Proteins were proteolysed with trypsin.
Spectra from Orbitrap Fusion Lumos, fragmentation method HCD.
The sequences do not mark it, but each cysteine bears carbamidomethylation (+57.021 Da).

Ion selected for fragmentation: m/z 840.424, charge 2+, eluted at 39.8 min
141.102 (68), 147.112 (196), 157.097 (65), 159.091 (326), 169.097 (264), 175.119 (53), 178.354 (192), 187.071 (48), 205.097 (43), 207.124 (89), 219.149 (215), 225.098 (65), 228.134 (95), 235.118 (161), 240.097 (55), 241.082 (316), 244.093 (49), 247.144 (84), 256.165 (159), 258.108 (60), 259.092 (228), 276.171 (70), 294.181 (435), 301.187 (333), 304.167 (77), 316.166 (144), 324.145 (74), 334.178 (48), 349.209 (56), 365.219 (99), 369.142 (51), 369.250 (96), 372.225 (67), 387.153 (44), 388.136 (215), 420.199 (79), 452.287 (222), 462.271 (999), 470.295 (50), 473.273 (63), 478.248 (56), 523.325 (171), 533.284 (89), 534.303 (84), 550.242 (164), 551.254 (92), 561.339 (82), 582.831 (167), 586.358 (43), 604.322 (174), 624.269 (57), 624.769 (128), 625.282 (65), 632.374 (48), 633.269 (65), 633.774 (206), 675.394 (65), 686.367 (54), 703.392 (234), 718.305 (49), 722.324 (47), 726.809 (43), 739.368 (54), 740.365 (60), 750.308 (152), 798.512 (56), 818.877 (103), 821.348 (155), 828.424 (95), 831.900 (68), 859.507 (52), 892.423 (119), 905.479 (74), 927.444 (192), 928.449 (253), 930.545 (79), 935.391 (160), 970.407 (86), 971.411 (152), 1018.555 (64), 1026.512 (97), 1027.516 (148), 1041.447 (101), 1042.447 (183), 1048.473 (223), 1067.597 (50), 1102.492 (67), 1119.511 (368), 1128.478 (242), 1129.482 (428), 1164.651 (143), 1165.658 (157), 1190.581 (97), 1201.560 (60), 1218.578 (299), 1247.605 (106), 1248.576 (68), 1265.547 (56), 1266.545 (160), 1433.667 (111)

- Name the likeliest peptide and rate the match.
  [Acetyl]-SEEQPHANLAVPAFK
Estimated confidence: 0.99
Not ruled out: -

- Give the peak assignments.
  147.112 (y1) | 241.082 (b2-H2O) | 259.092 (b2) | 276.171 (y2-H2O) | 294.181 (y2) | 316.166 (int(PAF)) | 365.219 (y3) | 369.142 (int(EEQ-H2O)) | 387.153 (int(EEQ)) | 388.136 (b3) | 420.199 (int(PHAN)) | 462.271 (y4) | 533.284 (int(PHANL)) | 534.303 (y10++) | 551.254 (b10-H2O++) | 561.339 (y5) | 582.831 (y11++) | 604.322 (int(PHANLA)) | 632.374 (y6) | 750.308 (b6) | 821.348 (b7) | 831.900 (prec-NH3++) | 859.507 (y8) | 930.545 (y9) | 935.391 (b8) | 1048.473 (b9) | 1067.597 (y10) | 1102.492 (b10-NH3) | 1119.511 (b10) | 1164.651 (y11) | 1165.658 (y11 isotope) | 1190.581 (a11) | 1201.560 (b11-NH3) | 1218.578 (b11)

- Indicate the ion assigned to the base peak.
  That's y4 at m/z 462.271, in other words the last 4 residues (PAFK), charge 1+.

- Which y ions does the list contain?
  y1, y2, y3, y4, y5, y6, y8, y9, y10 and y11.

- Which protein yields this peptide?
  S-alkyl-thiohydroximate lyase SUR1 (SUR1, Q9SIV0), residues 2 to 16 (shared; other genes: 2).